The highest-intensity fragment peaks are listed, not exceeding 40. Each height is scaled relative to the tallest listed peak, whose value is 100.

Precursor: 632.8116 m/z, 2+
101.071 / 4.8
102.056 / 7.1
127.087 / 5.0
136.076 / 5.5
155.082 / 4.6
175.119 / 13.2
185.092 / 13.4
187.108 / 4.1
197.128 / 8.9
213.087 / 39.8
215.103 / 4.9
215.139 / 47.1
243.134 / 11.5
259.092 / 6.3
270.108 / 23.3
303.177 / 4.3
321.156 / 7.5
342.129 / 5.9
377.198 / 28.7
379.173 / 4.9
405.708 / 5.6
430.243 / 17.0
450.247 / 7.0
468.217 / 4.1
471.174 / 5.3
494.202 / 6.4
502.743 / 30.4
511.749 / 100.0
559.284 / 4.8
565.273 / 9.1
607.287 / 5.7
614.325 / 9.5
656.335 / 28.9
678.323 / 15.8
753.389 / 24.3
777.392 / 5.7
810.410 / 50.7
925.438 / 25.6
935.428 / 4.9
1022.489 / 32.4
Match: ELPDGPPEGPTR
Confidence: high
Modified residues: none | Formula: C54H85N15O20 | Precursor mass error: -0.7 ppm | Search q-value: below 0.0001 | From protein: Polyphosphate kinase (ppk, A1B1L3) | Species: Paracoccus denitrificans | Observed mass: 1263.609 Da | Residues the ladder does not order: E1-L2, G9-T11
Annotation: {"511.749": "y10++", "810.410": "y8+", "215.139": "a2+", "213.087": "internal PD", "1022.489": "y10+", "502.743": "y10-H2O++", "656.335": "y6+", "377.198": "y7++", "925.438": "y9+", "753.389": "y7+", "270.108": "internal PDG", "430.243": "y4+", "185.092": "internal PD-CO", "175.119": "y1+", "243.134": "b2+", "102.056": "a1+", "405.708": "y8++", "127.087": "internal GP-CO", "559.284": "y5+", "155.082": "internal GP"}

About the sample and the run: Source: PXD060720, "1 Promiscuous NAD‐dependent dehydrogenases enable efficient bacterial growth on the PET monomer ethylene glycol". Species sampled: Paracoccus denitrificans SD1. Conditions of this sample: material: cells. Cleaved with trypsin. The fragmentation method was HCD, and the measurements were made on Orbitrap Exploris 480.